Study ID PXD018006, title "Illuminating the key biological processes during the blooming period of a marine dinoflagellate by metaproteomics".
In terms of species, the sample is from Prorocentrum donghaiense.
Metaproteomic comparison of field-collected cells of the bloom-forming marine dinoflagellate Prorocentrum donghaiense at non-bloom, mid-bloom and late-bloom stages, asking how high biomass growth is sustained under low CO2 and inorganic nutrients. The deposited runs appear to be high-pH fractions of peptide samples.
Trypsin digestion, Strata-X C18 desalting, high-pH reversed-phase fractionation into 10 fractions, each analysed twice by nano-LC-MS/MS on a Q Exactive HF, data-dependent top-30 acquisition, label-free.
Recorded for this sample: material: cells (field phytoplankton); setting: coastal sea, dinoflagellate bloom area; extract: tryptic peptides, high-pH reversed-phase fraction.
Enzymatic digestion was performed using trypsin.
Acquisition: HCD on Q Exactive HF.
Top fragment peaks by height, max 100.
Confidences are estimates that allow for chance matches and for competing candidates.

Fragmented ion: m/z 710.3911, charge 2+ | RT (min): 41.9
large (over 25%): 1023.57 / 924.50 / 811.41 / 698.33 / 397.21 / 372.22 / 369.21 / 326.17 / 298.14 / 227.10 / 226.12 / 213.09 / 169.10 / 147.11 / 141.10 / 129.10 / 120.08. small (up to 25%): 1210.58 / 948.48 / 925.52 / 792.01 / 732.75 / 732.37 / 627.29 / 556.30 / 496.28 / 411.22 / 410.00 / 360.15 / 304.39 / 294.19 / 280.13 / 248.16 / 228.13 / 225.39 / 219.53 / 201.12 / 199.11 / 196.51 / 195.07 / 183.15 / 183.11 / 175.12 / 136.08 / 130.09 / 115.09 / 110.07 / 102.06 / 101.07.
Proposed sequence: APEVVLLASEYTK
Probability correct: 99%
Modified residues: none | Molecular formula: C65H106N14O21 | Neutral mass: 1418.768 Da
Explained peaks: 102.06 (imm(E)) | 129.10 (y1-H2O) | 130.09 (y1-NH3) | 136.08 (imm(Y)) | 141.10 (a2) | 147.11 (y1) | 169.10 (b2) | 199.11 (int PE-CO) | 227.10 (int PE) | 248.16 (y2) | 280.13 (b3-H2O) | 298.14 (b3) | 326.17 (int PEV) | 369.21 (a4) | 397.21 (b4) | 411.22 (y3) | 496.28 (b5) | 627.29 (y5) | 698.33 (y6) | 811.41 (y7) | 924.50 (y8) | 1023.57 (y9)